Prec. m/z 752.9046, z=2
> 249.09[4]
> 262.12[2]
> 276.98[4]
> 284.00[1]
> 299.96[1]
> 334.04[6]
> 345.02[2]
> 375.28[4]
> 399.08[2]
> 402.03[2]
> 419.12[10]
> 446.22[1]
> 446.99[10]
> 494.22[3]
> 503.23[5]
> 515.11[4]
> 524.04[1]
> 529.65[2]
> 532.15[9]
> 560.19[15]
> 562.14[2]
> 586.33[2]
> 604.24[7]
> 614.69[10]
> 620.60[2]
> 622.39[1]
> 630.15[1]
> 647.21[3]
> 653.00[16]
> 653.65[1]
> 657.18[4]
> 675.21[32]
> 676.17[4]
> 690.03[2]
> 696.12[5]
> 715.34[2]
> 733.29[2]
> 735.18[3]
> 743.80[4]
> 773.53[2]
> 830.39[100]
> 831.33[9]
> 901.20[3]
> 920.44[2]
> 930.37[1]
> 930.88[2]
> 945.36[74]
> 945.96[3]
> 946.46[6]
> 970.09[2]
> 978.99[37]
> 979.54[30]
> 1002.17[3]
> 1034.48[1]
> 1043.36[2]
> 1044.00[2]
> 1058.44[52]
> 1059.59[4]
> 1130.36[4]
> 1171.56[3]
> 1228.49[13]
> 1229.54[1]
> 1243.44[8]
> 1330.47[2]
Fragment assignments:
262.12 y2 +SR
375.28 y3 +I
503.23 y5 +GA
604.24 y6 +T
830.39 y8 +PE
945.36 y9 +D
1058.44 y10 +L
529.65 y10 2+
1171.56 y11 +L
1228.49 y12 +G
614.69 y12 2+
276.98 b2 +YL
334.04 b3 +G
446.99 b4 +L
560.19 b5 +L
675.21 b6 +D
1130.36 b11
1243.44 b12 +I
657.18 b6-H2O
249.09 a2
419.12 a4
532.15 a5
647.21 a6
743.80 p-H2O 2+
676.17 b6 isotope
831.33 y8 isotope
1059.59 y10 isotope
1229.54 y12 isotope
Sequences that fit:
#1 YLGLLDPETGAISR 99%
Mods: none; Chemical formula: C67H109N17O22; Monoisotopic mass: 1503.7933 Da; Precursor mass error: +0.9 ppm; Backbone bonds with an ion: 9 of 13; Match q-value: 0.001; Source protein: Peptidase S9 family protein (VNG_0409C, Q9HS46); Organism: Halobacterium salinarum; Neutral mass: 1503.795 Da; Order taken from the database: Y1-L2, P7-E8, G10-A11, S13-R14

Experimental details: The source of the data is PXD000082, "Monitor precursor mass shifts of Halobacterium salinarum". The study covers Halobacterium salinarum and Homo sapiens. Sample details: strain: NRC-1; material: gas vesicle-depleted cell lysate; medium: complex Halobacterium medium with trace metals (CM+). The sample was digested using trypsin. Spectra were recorded on LTQ Orbitrap using CID fragmentation. Low-resolution MS/MS; allow 0.5 m/z on fragment masses.